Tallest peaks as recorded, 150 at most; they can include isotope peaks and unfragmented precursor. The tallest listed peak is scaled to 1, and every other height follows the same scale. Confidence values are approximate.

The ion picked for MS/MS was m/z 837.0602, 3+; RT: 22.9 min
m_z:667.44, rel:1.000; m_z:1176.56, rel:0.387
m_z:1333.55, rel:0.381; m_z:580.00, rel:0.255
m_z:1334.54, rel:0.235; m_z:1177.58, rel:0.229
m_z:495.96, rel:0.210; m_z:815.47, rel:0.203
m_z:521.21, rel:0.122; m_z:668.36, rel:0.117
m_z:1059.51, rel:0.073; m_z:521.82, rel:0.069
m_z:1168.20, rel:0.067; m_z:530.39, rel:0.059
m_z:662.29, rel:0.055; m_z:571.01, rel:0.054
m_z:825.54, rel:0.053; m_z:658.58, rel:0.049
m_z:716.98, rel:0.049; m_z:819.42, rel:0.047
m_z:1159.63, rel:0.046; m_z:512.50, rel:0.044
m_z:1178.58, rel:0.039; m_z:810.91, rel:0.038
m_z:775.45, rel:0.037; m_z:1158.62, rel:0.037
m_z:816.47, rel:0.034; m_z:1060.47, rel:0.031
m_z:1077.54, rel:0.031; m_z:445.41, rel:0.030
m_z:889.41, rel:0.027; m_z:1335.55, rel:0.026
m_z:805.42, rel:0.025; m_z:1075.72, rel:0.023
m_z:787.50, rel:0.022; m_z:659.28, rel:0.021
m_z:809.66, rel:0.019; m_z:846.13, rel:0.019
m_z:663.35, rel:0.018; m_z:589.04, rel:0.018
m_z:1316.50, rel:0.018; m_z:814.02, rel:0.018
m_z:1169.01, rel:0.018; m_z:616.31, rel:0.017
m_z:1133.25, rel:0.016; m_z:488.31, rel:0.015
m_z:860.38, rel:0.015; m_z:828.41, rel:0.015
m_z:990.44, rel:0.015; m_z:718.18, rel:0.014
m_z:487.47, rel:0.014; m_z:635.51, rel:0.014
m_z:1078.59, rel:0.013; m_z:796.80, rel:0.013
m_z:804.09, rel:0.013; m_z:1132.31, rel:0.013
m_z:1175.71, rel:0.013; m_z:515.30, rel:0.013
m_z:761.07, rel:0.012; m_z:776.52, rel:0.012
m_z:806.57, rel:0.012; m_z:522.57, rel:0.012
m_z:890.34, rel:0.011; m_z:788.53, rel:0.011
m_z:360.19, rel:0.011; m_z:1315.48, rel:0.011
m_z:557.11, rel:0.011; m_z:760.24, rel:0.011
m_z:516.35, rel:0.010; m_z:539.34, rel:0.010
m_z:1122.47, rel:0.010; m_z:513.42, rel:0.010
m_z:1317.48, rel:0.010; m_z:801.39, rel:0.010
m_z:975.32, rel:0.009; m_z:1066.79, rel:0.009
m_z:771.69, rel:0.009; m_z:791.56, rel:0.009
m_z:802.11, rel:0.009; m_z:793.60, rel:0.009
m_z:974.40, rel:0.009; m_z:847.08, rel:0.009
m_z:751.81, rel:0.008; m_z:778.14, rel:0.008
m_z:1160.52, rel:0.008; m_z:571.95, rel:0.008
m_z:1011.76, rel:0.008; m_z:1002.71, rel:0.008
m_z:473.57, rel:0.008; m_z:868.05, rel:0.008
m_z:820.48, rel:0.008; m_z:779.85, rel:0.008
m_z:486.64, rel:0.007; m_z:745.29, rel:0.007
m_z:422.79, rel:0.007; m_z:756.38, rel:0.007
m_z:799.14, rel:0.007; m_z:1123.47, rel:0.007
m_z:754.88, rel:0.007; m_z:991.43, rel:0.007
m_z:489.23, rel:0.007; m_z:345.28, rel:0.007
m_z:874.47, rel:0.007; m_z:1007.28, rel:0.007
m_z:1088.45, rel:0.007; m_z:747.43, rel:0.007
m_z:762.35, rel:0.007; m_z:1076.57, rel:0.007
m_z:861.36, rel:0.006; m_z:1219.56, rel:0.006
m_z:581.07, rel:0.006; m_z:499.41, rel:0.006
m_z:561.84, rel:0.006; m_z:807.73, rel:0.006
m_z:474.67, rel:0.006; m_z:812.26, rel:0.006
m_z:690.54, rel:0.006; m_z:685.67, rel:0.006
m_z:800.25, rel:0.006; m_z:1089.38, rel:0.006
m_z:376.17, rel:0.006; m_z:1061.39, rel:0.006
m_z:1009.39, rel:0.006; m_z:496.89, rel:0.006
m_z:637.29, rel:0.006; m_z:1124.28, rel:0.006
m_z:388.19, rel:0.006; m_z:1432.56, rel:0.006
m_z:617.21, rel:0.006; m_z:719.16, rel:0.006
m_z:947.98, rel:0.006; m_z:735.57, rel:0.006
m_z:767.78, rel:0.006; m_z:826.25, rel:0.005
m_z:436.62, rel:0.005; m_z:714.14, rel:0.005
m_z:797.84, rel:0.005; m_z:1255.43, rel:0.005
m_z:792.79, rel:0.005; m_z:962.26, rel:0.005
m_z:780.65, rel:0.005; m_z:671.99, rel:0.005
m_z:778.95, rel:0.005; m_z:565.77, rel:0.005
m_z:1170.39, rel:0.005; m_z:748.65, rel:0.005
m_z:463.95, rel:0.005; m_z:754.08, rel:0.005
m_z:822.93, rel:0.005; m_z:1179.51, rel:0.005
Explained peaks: 1333.55: y11, 667.44: y11²⁺, 716.98: y12²⁺ +V, 810.91: y14²⁺ +TS, 662.29: b4, 775.45: b5 +L, 889.41: b6 +N, 495.96: b7²⁺ +T, 1077.54: b8 +S, 1176.56: b9 +V, 825.54: b13²⁺, 1075.72: b17²⁺, 1168.20: b19²⁺ +NA, 1059.51: b8-H2O, 1158.62: b9-H2O, 580.00: b9-H2O²⁺, 663.35: b4 13C, 776.52: b5 13C, 890.34: b6 13C, 1078.59: b8 13C, 1177.58: b9 13C, 1334.54: y11 13C
Ranking:
1. (+229.16)-DIGM(+15.99)LNTSVPNDM(+15.99)DEQQNAR	confident
Chemical formula: C97[13C]4H166N29[15N]O40S2
Monoisotopic mass: 2508.1424 Da
Bonds covered: 9 of 19
Neutral mass: 2508.159 Da

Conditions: organism=Homo sapiens. Proteins were subjected to digestion with trypsin. For these measurements the instrument was Orbitrap Fusion Lumos and fragmentation was done by CID. Fragments were measured at unit resolution, so match them within 0.5 m/z.